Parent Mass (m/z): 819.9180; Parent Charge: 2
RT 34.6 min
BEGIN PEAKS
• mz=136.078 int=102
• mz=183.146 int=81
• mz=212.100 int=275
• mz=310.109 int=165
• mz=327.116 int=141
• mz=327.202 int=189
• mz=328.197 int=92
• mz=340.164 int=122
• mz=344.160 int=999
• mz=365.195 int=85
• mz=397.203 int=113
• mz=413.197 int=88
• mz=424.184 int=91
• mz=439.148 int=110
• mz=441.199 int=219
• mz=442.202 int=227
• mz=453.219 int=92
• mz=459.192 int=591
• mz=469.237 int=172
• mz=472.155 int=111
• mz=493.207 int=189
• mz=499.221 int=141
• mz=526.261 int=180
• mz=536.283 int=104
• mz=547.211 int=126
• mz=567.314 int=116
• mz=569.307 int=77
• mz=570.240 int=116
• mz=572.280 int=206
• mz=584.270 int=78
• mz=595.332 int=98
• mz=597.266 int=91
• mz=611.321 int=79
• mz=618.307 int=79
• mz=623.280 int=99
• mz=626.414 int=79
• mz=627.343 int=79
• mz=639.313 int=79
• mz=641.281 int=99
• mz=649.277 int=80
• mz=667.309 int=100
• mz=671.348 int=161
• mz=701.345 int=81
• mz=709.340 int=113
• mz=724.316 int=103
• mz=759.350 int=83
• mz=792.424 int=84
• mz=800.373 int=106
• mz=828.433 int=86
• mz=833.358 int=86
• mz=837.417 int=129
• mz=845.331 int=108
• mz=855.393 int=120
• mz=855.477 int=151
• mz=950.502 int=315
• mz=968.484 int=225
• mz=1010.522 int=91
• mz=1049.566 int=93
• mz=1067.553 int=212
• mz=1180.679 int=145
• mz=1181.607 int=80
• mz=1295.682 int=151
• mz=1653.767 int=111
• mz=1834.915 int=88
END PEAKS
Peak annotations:
344.160: y3
459.192: y4
572.280: y5
671.348: y6
397.203: b4
526.261: b5
641.281: b6
855.393: b8
968.484: b9
1067.553: b10
1180.679: b11
1295.682: b12
623.280: b6-H2O
724.316: b7-H2O
837.417: b8-H2O
950.502: b9-H2O
1049.566: b10-H2O
469.237: int. PIEE
584.270: int. PIEED
Candidates, best first:
* GPIEEDTILVIDPNN (99%)
Molecular formula: C71H115N17O27
Monoisotopic mass: 1637.8148 Da
Precursor mass error: +4.0 ppm
Explained intensity: 45%
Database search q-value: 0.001
Source protein: Peptidyl-glycine alpha-amidating monooxygenase (PAM, P19021)
Protein positions: 552-566
Order not shown by the fragments: G1-E4, T7-I8, P13-N15

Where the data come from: The specimen is from Homo sapiens. The samples were not digested with a protease. Instrument = TripleTOF 5600.